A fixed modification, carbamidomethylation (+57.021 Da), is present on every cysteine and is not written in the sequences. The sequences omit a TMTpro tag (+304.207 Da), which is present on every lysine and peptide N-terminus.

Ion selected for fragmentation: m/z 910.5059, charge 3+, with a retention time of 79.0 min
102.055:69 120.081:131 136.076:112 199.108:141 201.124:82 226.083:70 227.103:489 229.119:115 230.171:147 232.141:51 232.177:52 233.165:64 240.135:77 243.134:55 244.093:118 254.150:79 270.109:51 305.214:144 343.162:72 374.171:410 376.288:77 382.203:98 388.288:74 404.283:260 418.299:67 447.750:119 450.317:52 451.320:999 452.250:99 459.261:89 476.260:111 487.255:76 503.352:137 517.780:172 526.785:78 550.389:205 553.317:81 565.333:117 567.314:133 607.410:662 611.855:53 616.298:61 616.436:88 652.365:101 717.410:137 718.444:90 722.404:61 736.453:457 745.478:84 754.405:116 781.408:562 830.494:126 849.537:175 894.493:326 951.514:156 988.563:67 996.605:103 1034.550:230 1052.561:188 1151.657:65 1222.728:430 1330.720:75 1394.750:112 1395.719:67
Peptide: M[Oxidation]LSEIGTVENIPEFIEGVK - 99%
Calculated monoisotopic mass: 2728.4854 Da
Precursor mass error: +3.8 ppm
Cleavages seen: 14 of 18
Neutral mass: 2728.496 Da
Order not fixed by the main ion series: V8-I11, P12-E13
Assigned peaks:
451.320 → y1 +K
550.389 → y2 +V
607.410 → y3 +G
736.453 → y4 +E
849.537 → y5 +I
996.605 → y6 +F
611.855 → y8^2 +PE
452.250 → b1 +M[Oxidation]
565.333 → b2 +L
652.365 → b3 +S
781.408 → b4 +E
894.493 → b5 +I
951.514 → b6 +G
1052.561 → b7 +T
718.444 → y4-H2O
717.410 → b4-CH4SO
830.494 → b5-CH4SO
988.563 → b7-CH4SO
1034.550 → b7-H2O
1330.720 → b10-CH4SO
199.108 → int(PE-CO)
201.124 → int(LS)
226.083 → int(EN-H2O)
227.103 → int(PE)
229.119 → int(VE)
243.134 → int(EI)
244.093 → int(EN)
343.162 → int(VEN)
374.171 → int(PEF)
487.255 → int(IPEF)
616.298 → int(PEFIE)
102.055 → imm E
120.081 → imm F
305.214 → whole tag

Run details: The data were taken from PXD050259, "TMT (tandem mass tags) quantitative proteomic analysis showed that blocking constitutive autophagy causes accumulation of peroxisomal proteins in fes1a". Material from Arabidopsis thaliana was analysed. Experimental condition: material: seedlings; medium: MS solid medium. Enzymatic digestion was performed using trypsin. Instrument: Q Exactive HF, HCD.